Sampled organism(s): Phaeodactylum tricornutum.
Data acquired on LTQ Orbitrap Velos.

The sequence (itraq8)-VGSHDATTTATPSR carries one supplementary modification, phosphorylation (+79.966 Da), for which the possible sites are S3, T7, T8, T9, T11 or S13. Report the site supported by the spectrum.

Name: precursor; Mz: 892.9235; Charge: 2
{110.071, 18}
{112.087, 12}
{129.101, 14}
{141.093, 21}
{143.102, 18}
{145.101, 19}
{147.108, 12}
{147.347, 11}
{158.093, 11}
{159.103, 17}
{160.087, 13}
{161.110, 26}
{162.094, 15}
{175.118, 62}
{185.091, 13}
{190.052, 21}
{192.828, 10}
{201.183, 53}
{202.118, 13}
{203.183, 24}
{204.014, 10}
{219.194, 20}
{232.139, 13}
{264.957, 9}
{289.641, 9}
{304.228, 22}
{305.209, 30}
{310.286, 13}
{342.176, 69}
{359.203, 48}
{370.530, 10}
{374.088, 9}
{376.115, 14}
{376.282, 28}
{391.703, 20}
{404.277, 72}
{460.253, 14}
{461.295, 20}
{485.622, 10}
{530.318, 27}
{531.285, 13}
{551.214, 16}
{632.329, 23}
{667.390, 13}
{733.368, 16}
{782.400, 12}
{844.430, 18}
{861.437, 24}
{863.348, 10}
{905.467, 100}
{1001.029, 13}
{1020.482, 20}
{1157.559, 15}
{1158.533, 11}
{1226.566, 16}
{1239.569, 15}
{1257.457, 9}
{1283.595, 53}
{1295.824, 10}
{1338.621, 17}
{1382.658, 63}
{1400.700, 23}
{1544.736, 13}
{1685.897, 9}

A fit to y9 at 905.467, y10 at 1020.482 and y11 at 1157.559 is obtained with S3 and not with T7. Agreement with y7 at 733.368, y9 at 905.467 and y10 at 1020.482 is found for S3 but not for T8. The evidence from y6 at 632.329, y9 at 905.467 and y10 at 1020.482 fits S3 and not T9. Result: site S3, (itraq8)-VGS(ph)HDATTTATPSR.

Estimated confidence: secure
What each peak is: Imm-H = 110.07 | Imm-R-NH3 = 112.09 | y1-NH3 = 158.09 | y1 = 175.12 | internal PS = 185.09 | intact tag = 305.21 | y3-NH3 = 342.18 | y3 = 359.20 | a1 = 376.28 | b1 = 404.28 | y4 = 460.25 | b2 = 461.30 | b3-H3PO4 = 530.32 | y5 = 531.29 | y6 = 632.33 | b4-H3PO4 = 667.39 | y7 = 733.37 | b5-H3PO4 = 782.40 | y9 = 905.47 | y10 = 1020.48 | y11 = 1157.56 | y12-H3PO4 = 1226.57 | y13-H3PO4 = 1283.60